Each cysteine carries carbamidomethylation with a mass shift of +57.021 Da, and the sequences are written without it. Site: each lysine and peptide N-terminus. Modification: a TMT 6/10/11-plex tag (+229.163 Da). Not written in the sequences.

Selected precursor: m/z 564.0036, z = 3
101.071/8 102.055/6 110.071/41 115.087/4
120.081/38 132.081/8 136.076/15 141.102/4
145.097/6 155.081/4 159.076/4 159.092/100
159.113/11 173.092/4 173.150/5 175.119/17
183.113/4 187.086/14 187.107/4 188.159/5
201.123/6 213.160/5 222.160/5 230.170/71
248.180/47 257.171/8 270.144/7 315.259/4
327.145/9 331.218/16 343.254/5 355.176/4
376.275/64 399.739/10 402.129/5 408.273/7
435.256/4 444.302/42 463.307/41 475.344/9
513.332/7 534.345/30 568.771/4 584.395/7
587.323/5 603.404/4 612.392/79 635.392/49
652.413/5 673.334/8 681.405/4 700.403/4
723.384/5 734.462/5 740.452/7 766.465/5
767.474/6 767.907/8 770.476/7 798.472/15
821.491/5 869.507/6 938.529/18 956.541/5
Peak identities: {"y1": 376.275, "y2": 463.307, "y3": 534.345, "y4": 635.392, "y5": 734.462, "y6": 821.491, "b1": 331.218, "b2": 444.302, "b4": 612.392, "b5": 798.472, "b6": 869.507, "b7": 956.541, "b7-H2O": 938.529, "a4": 584.395, "a5": 770.476, "internal TA-CO": 145.097, "internal TA-H2O": 155.081, "internal AS": 159.076, "internal SV-CO": 159.113, "internal TA": 173.092, "internal VT-H2O": 183.113, "internal SV": 187.107, "internal VT": 201.123, "internal PAW": 355.176, "immonium W": 159.092, "intact tag": 230.170}
Proposed peptides:
#1 TIPAWASVTASK | very high
Share of listed intensity explained: 63%
Bonds covered: 10 of 11
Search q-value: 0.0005

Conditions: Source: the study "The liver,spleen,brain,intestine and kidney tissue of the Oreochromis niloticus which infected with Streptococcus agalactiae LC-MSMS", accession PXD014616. Biological source: Oreochromis niloticus niloticus. Sample conditions: fraction: 10. enzyme=trypsin. Recorded with HCD fragmentation (instrument: Q Exactive).